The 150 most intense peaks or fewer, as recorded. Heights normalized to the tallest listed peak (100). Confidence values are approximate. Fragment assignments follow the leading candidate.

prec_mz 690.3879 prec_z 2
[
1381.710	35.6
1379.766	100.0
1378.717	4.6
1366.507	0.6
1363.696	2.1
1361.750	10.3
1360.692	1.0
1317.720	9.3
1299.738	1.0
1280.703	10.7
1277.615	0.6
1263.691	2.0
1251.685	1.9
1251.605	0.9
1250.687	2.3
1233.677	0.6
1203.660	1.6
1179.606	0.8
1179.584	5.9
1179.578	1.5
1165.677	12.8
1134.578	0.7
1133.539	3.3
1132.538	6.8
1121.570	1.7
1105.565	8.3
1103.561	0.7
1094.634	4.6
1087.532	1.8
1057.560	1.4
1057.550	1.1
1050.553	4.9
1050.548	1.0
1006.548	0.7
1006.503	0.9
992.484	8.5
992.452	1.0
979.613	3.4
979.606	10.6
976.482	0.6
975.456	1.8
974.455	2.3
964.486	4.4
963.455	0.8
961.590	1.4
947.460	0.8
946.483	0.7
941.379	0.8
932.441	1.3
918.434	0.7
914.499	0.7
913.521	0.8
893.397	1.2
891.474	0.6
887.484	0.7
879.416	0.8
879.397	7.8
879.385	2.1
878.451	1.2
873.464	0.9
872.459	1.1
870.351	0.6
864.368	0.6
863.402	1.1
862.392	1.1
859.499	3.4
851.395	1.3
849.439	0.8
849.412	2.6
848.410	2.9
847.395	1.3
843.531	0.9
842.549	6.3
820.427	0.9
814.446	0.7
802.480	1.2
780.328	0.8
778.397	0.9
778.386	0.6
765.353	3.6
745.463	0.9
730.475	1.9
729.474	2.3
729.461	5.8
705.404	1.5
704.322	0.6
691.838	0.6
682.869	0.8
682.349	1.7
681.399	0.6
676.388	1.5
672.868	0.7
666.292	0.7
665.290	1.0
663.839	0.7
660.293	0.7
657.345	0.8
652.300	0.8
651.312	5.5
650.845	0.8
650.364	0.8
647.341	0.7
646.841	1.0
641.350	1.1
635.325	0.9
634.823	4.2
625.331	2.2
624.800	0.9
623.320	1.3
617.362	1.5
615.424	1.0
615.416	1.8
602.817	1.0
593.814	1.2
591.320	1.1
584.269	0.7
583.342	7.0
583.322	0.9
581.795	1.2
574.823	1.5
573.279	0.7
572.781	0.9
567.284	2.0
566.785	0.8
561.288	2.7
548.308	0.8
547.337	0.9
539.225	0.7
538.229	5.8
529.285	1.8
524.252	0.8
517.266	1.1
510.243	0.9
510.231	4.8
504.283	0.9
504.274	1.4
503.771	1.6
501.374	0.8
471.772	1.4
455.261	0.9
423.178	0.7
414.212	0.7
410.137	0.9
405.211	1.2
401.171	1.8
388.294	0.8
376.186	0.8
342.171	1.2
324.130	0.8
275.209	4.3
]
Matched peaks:
- 275.209: y2 +KK
- 388.294: y3 +I
- 501.374: y4 +L
- 615.416: y5 +N
- 729.461: y6 +N
- 842.549: y7 +I
- 979.606: y8 +H
- 1094.634: y9 +D
- 1165.677: y10 +A
- 583.342: y10^2
- 1280.703: y11 +D
- 401.171: b4
- 538.229: b5 +H
- 651.312: b6 +I
- 765.353: b7 +N
- 879.397: b8 +N
- 992.484: b9 +L
- 1105.565: b10 +I
- 1233.677: b11 +K
- 574.823: y10-NH3^2
- 510.231: a5
- 623.320: a6
- 964.486: a9
- 1379.766: precursor
- 324.130: internal-ADH
- 455.261: internal-INNL
Best candidate: VDADHINNLIKK (0.99)
Elemental formula: C60H102N18O19
Calculated monoisotopic mass: 1378.7569 Da
Matched intensity: 50%
Bond coverage: 11 of 11
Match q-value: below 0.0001
From protein: Chaperone protein HtpG (htpG, A0A3M7L7I2)
Order not fixed by the main ion series: none
Probable second peptide in the scan: IFDM[+15.9949]GGKLVNSGK/2 at m/z 691.36, with b3 376.186, y4 405.211, y5 504.283, y6 617.362, y7 745.463, y8 802.480, y9 859.499, b8 878.451, y11 1121.570

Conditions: The origin of the sample is Chryseobacterium nematophagum. The sample: material: culture supernatant (secreted proteins); genotype: wild type; time: overnight culture; extract: TCA precipitation. Digestion of the proteins employed trypsin. Spectra were acquired on timsTOF HT.